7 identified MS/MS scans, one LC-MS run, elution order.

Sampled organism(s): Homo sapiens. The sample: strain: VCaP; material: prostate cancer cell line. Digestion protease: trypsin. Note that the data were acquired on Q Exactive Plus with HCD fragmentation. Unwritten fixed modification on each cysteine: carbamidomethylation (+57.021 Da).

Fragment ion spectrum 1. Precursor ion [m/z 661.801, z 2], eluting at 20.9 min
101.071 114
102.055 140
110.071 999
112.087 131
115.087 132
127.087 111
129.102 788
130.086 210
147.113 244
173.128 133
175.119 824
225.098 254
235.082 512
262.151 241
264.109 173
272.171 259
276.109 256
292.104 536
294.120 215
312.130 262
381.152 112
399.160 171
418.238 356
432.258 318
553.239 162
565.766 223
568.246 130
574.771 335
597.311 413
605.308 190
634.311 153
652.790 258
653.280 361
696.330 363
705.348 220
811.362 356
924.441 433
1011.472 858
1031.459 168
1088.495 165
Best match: SSHSLDYDKDR - 0.99
Cleavages seen: 7 of 10
From protein: Protein TASOR (TASOR, Q9UK61)
Precursor neutral mass: 1321.587 Da
Peak labels:
110.07  imm. H
112.09  imm. R-NH3
175.12  y1
225.10  int. SH
294.12  b3-H2O
312.13  b3
381.15  b4-H2O
399.16  b4
418.24  y3
565.77  y9-H2O^2
574.77  y9^2
652.79  precursor-H2O^2
696.33  y5
811.36  y6
924.44  y7
1011.47  y8

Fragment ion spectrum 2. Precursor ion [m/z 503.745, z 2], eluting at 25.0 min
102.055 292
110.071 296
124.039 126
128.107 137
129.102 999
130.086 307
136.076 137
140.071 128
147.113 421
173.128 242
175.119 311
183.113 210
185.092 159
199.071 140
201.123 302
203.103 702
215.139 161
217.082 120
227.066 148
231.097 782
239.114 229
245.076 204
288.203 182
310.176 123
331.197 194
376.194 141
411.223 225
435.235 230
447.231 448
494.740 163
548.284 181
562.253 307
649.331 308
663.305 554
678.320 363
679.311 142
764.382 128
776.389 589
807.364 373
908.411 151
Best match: TELTDASGGR - 0.99
Cleavages seen: 6 of 9
From protein: Disco-interacting protein 2 homolog A (DIP2A, Q14689)
Precursor neutral mass: 1005.475 Da
Peak labels:
102.06  imm. E
175.12  y1
203.10  a2
231.10  b2
376.19  y4
447.23  y5
494.74  precursor-H2O^2
562.25  y6
663.31  y7
776.39  y8
Probably co-isolated: VTEGGEPYR, charge 2, m/z 504.24; its peaks: b2 201.12, y3 435.24, y6 678.32, y7 807.36, y8 908.41

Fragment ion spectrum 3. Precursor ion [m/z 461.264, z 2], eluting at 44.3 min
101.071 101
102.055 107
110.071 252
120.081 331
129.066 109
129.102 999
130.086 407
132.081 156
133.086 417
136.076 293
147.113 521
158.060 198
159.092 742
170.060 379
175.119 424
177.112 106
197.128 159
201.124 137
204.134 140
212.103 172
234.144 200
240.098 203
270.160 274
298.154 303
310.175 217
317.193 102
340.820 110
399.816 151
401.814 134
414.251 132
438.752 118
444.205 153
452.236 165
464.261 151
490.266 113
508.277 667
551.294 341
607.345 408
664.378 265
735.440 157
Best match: WKVPTYK - 0.99
Cleavages seen: 5 of 6
From protein: DNA-dependent protein kinase catalytic subunit (PRKDC, P78527)
Precursor neutral mass: 920.513 Da
Peak labels:
129.10  y1-H2O
130.09  y1-NH3
136.08  imm. Y
147.11  y1
159.09  imm. W
298.15  b2-NH3
310.18  y2
414.25  b3
490.27  y4-H2O
508.28  y4
607.35  y5
735.44  y6
Probably co-isolated: QELSFAAR, charge 2, m/z 461.24; its peaks: y1 175.12, y3 317.19, y4 464.26, y5 551.29, y6 664.38

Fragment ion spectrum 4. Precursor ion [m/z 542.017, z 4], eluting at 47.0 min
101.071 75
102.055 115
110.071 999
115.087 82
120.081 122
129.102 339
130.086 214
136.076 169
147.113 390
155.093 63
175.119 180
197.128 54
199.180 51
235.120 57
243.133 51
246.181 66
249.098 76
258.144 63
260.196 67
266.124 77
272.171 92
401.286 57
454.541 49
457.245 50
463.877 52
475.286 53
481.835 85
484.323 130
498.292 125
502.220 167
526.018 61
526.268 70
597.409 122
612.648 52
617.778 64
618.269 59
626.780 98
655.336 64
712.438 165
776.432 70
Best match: HQSLRPDEDSSHDLM(ox)LLR - 0.90
Cleavages seen: 6 of 17
From protein: Kallikrein-2 (KLK2, P20151)
Precursor neutral mass: 2164.039 Da
Peak labels:
101.07  imm. Q
102.06  imm. E
110.07  imm. H
175.12  y1
249.10  b2-NH3
266.12  b2
401.29  y3
457.25  y7^2
463.88  b12^3
484.32  y4-CH4SO
502.22  b13^3
526.02  precursor-CH4SO^4
526.27  precursor-CH4SO^4 13C
597.41  y5-CH4SO
617.78  b11-H2O^2
618.27  b11-NH3^2
626.78  b11^2
712.44  y6-CH4SO
776.43  y6

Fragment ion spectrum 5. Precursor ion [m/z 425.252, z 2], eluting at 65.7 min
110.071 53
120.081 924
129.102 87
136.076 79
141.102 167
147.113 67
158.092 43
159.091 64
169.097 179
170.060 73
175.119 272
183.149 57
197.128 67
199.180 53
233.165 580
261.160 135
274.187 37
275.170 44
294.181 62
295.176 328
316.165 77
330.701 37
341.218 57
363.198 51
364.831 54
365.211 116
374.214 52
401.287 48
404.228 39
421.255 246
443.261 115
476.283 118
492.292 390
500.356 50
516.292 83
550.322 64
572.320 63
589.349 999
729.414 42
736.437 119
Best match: FLPAFVR - 0.99
Cleavages seen: 5 of 6
Precursor neutral mass: 848.489 Da
Peak labels:
120.08  imm. F
141.10  int. PA-CO
158.09  y1-NH3
169.10  int. PA
175.12  y1
233.17  a2
261.16  b2
274.19  y2
295.18  y5^2
316.17  int. PAF
404.23  y3-NH3
421.26  y3
492.29  y4
572.32  y5-NH3
589.35  y5

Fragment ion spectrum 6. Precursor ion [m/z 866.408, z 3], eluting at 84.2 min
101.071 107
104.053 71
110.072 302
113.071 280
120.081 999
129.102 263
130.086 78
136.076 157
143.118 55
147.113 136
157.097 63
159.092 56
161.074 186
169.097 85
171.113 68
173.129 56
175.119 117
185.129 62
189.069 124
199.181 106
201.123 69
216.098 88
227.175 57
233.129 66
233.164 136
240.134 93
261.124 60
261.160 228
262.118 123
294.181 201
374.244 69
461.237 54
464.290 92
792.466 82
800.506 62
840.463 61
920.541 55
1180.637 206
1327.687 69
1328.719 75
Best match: GMFNTESSFHMFPYQSQIAVFK as its M+1 isotope - 0.90
Cleavages seen: 6 of 21
Precursor neutral mass: 2596.202 Da (M+1 peak)
Peak labels:
101.07  imm. Q
104.05  imm. M
110.07  imm. H
120.08  imm. F
129.10  y1-H2O
130.09  y1-NH3
136.08  imm. Y
143.12  int. AV-CO
147.11  y1
161.07  a2
171.11  int. AV
185.13  int. IA
189.07  b2
216.10  int. NT
233.13  int. PY-CO
261.12  int. PY
262.12  int. FN
294.18  y2
464.29  y4
792.47  y7
1180.64  y10

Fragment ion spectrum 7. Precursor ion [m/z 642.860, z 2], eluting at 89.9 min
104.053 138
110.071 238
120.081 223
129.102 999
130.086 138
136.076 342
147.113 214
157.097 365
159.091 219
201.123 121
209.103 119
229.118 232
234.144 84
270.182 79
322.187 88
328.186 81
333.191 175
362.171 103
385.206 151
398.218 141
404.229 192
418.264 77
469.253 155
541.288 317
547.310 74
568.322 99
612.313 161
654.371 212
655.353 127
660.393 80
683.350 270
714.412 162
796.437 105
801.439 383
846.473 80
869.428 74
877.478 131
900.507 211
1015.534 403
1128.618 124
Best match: GVIDVFLHAWK - 0.99
Cleavages seen: 9 of 10
From protein: Endoplasmic reticulum mannosyl-oligosaccharide 1,2-alpha-mannosidase (MAN1B1, Q9UKM7)
Precursor neutral mass: 1283.705 Da
Peak labels:
110.07  imm. H
120.08  imm. F
129.10  a2
130.09  y1-NH3
147.11  y1
157.10  b2
159.09  imm. W
201.12  int. ID-CO
209.10  int. HA
229.12  int. ID
270.18  b3
322.19  int. LHA
328.19  int. VID
333.19  y2
362.17  int. DVF
385.21  b4
398.22  int. FLH
404.23  y3
469.25  int. FLHA
541.29  y4
654.37  y5
801.44  y6
900.51  y7
1015.53  y8
1128.62  y9